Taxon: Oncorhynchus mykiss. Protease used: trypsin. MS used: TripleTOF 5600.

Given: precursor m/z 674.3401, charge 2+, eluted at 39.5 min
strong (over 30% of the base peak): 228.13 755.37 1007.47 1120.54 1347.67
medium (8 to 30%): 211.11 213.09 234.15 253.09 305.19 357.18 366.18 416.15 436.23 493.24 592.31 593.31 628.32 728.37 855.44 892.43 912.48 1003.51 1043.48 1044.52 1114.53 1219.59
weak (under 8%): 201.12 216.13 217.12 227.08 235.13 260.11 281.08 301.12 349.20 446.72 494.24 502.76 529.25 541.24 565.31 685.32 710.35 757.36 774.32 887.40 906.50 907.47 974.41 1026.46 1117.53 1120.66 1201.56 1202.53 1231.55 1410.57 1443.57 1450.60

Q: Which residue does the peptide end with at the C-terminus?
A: Lysine (K)

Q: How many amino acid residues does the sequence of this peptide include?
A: It contains 12 residues.

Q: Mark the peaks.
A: b2-NH3 211.11 | y2-H2O 216.13 | b2 228.13 | y2 234.15 | int(GMA) 260.11 | int(IDH) 366.18 | y8++ 446.72 | y5 493.24 | int(QIDH) 494.24 | a5 565.31 | y6 592.31 | b5 593.31 | y7 755.37 | b7 855.44 | y8 892.43 | y9 1007.47 | b9-NH3 1026.46 | b10 1114.53 | y10 1120.54 | b11 1201.56 | precursor 1347.67

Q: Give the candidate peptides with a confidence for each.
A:
1. VQIDHYVGMASK (confidence 99%)

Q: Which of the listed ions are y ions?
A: y2, y5, y6, y7, y8, y9 and y10.

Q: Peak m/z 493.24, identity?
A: It is y5 at m/z 493.24: the last 5 residues (GMASK), charge 1+.